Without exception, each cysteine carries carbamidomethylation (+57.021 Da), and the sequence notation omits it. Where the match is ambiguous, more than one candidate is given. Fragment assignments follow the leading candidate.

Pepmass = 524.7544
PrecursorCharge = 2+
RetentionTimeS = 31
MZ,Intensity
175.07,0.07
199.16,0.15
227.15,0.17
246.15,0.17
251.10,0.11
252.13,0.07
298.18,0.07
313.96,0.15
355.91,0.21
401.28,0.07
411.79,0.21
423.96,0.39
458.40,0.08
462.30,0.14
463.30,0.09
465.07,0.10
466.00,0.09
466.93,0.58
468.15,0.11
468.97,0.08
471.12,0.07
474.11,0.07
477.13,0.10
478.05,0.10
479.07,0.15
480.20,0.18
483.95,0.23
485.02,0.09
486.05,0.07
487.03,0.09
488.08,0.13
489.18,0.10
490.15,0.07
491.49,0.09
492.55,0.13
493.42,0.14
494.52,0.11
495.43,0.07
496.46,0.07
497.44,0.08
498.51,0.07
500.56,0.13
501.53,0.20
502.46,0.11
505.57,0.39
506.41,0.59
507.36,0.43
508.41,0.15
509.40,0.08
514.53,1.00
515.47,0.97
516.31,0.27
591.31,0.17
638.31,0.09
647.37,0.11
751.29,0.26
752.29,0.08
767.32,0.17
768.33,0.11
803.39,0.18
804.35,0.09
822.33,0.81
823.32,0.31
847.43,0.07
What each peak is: 822.33 y7; 823.32 y7 13C; 751.29 y6; 411.79 y7++; 803.39 b7; 227.15 b2; 246.15 y2; 591.31 y5; 199.16 a2; 462.30 y4; 752.29 y6 13C; 298.18 b3; 175.07 y1
Match: LLACETDAR (prob. 99%)
Monoisotopic mass: 1047.5019 Da; Precursor error: -7.3 ppm; Bonds covered: 6 of 8; Precursor neutral mass: 1047.494 Da; Residues whose order the peaks leave open: T6-D7

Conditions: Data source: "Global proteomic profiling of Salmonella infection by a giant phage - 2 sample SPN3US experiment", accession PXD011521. Protease: trypsin. Instrument: LTQ Orbitrap Velos. Fragment m/z values are accurate only to about 0.5.